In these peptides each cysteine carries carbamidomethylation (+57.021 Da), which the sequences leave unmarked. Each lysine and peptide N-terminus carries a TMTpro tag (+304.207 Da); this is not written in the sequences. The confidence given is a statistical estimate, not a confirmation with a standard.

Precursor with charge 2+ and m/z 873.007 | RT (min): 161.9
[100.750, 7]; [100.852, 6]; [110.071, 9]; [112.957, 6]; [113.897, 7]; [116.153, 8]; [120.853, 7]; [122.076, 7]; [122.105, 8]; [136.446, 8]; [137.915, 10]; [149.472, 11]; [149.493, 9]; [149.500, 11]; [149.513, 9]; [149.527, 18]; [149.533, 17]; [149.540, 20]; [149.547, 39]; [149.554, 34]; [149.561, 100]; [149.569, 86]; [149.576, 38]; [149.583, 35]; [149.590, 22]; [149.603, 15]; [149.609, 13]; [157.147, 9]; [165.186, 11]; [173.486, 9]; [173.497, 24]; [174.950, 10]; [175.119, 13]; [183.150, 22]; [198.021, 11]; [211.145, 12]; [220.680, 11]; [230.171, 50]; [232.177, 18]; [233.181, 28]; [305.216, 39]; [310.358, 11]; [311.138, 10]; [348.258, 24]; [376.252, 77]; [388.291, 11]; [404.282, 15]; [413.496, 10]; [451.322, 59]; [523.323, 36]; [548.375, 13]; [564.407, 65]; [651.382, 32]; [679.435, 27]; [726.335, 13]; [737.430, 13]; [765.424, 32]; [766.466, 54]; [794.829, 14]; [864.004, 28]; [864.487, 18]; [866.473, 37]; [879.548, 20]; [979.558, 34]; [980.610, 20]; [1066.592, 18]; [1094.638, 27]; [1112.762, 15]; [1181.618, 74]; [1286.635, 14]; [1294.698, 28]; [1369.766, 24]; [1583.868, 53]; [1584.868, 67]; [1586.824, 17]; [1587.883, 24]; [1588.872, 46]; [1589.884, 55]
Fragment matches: 451.322 = y1 +K, 564.407 = y2 +L, 679.435 = y3 +D, 766.466 = y4 +S, 879.548 = y5 +L, 1094.638 = y7 +NT, 1369.766 = y9 +FQ, 376.252 = b1 +A, 523.323 = b2 +F, 651.382 = b3 +Q, 765.424 = b4 +N, 866.473 = b5 +T, 979.558 = b6 +L, 1066.592 = b7 +S, 1181.618 = b8 +D, 1294.698 = b9 +L, 348.258 = a1, 737.430 = a4, 864.004 = prec-H2O++, 305.216 = tag ion
Peptide candidates:
- AFQNTLSDLK - confident, 99%
Mods: only the fixed ones
Elemental formula: C66[13C]14H131N15[15N]4O23
Calculated monoisotopic mass: 1744.0016 Da
Cleavages seen: 9 of 9
Measured neutral mass: 1743.999 Da
Order taken from the database: none

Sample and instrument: In terms of species, the sample is from Mus musculus. The peptides result from digestion with trypsin. Fragmentation was carried out by HCD, with Orbitrap Fusion as the instrument.